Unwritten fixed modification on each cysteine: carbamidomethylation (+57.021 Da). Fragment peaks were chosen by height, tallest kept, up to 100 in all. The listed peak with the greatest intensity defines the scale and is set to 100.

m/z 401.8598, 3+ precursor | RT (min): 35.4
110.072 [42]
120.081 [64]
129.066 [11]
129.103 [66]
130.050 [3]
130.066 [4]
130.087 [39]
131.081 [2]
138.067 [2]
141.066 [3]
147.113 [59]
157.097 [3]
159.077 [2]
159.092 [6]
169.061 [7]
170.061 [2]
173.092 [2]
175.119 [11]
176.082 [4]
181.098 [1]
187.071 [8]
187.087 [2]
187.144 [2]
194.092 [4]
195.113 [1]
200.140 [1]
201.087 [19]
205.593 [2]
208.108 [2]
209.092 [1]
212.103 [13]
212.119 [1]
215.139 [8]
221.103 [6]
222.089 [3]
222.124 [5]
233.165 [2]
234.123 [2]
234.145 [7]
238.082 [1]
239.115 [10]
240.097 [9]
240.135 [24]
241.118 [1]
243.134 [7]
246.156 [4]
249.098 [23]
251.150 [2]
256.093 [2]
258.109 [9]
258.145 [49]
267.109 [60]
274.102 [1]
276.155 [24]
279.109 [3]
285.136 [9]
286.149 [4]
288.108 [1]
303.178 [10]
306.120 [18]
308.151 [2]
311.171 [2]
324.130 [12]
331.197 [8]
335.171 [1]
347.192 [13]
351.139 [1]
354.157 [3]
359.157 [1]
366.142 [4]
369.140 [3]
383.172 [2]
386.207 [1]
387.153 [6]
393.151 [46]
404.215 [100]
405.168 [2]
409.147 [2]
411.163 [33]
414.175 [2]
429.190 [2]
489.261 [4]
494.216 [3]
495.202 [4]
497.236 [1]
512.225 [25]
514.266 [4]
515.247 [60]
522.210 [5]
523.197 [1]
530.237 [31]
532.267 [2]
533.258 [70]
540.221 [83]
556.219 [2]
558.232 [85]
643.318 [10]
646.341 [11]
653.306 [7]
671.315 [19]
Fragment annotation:
147.113: y1 +K
276.155: y2 +E
347.192: y3 +A
404.215: y4 +G
533.258: y5 +Q[Deamidated]
646.341: y6 +I
267.109: b2 +HE
324.130: b3 +G
411.163: b4 +S
558.232: b5 +F
671.315: b6 +I
429.190: b8^2 +Q[Deamidated]G
129.103: y1-H2O
130.087: y1-NH3
258.145: y2-H2O
130.066: y2-NH3^2
386.207: y4-H2O
515.247: y5-H2O
249.098: b2-H2O
306.120: b3-H2O
393.151: b4-H2O
540.221: b5-H2O
653.306: b6-H2O
239.115: a2
530.237: a5
643.318: a6
129.066: GA internal
159.077: EG-CO internal
169.061: EG-H2O internal
173.092: AE-CO internal
187.071: EG internal
201.087: AE internal
215.139: IQ[Deamidated]-CO internal
243.134: IQ[Deamidated] internal
256.093: EGS-H2O internal
258.109: Q[Deamidated]GA internal
274.102: EGS internal
387.153: Q[Deamidated]GAE internal
110.072: H immonium
120.081: F immonium
Ranked matches:
* HEGSFIQ[Deamidated]GAEK	0.99
Precursor mass error: +0.7 ppm
Explained intensity: 82%
From protein: Complement component C6 (C6, P13671)
Organism: Homo sapiens
Observed mass: 1202.558 Da
Residues the ladder does not order: H1-E2

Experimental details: The biological material was derived from Homo sapiens. The digesting enzyme was trypsin. MS/MS fragmentation: HCD.